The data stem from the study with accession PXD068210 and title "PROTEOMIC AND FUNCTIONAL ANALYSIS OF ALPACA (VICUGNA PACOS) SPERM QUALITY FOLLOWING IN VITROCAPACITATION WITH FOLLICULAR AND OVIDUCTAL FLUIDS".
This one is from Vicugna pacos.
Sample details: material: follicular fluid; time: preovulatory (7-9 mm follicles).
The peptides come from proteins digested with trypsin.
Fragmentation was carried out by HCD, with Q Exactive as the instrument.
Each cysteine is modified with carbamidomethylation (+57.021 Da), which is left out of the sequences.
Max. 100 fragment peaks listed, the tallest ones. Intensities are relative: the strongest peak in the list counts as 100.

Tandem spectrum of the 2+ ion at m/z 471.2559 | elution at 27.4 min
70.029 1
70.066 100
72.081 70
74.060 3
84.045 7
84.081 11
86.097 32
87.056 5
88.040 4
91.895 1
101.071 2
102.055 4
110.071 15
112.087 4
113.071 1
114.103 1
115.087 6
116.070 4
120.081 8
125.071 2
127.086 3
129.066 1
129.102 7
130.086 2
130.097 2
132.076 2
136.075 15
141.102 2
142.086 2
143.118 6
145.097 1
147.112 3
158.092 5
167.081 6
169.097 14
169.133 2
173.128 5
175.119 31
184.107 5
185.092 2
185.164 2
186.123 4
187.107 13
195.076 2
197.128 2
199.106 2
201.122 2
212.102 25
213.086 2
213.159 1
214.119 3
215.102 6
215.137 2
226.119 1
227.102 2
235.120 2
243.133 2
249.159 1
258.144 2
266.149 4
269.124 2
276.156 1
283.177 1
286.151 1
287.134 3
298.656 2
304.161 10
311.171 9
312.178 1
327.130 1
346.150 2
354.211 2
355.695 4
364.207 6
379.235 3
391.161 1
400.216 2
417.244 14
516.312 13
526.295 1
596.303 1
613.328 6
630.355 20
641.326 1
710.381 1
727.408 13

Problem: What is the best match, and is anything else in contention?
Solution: VDPNVIER (prob. 0.99)

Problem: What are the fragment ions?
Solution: 175.119: y1; 304.161: y2; 417.244: y3; 516.312: y4; 630.355: y5; 727.408: y6; 364.207: y6²⁺; 215.102: b2; 158.092: y1-NH3; 286.151: y2-H2O; 287.134: y2-NH3; 400.216: y3-NH3; 613.328: y5-NH3; 710.381: y6-NH3; 355.695: y6-NH3²⁺; 187.107: a2; 184.107: int PN-CO; 185.092: int DP-CO; 185.164: int VI-CO; 186.123: int NV-CO; 212.102: int PN; 213.086: int DP; 213.159: int VI; 214.119: int NV; 215.137: int IE-CO; 243.133: int IE; 311.171: int PNV; 327.130: int DPN; 70.066: imm(P); 72.081: imm(V); 84.045: imm(E-H2O); 86.097: imm(L/I); 87.056: imm(N); 88.040: imm(D); 102.055: imm(E); 112.087: imm(R-NH3)